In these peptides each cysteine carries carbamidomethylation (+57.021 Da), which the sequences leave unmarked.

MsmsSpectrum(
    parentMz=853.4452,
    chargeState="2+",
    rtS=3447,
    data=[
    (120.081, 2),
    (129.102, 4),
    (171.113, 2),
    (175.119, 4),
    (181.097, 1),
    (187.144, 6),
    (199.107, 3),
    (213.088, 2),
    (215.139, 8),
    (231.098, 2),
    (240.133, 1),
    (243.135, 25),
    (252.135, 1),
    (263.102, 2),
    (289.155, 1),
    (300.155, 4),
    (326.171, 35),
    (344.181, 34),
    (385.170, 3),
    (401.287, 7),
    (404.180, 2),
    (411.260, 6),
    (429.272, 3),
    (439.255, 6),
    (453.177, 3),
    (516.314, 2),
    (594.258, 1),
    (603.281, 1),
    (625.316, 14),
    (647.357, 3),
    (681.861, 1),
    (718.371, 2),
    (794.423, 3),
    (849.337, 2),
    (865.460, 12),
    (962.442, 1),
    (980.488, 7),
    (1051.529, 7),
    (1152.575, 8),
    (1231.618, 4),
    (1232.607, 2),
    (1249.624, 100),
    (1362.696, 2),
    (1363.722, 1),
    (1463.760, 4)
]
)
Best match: IETIPTADAFMDLIR
Posterior probability: 99%
Modified residues: none
Calculated mass: 1704.8757 Da
Error: +0.1 ppm
Matched intensity: 87%
Measured neutral mass: 1704.876 Da
Fragment matches: 120.081: imm. F, 171.113: int. PT-CO, 175.119: y(1), 181.097: int. PT-H2O, 199.107: int. PT, 213.088: int. ET-H2O, 215.139: a(2), 231.098: int. ET, 243.135: b(2), 326.171: b(3)-H2O, 344.181: b(3), 385.170: int. PTAD, 401.287: y(3), 439.255: b(4)-H2O, 516.314: y(4), 603.281: int. PTADAF, 625.316: y(11)^2, 647.357: y(5), 681.861: y(12)^2, 794.423: y(6), 865.460: y(7), 980.488: y(8), 1051.529: y(9), 1152.575: y(10), 1231.618: y(11)-H2O, 1232.607: y(11)-NH3, 1249.624: y(11), 1463.760: y(13)

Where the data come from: Recorded for this sample: run type: standard. Ion dissociation was performed by HCD. Material: synthetic peptides.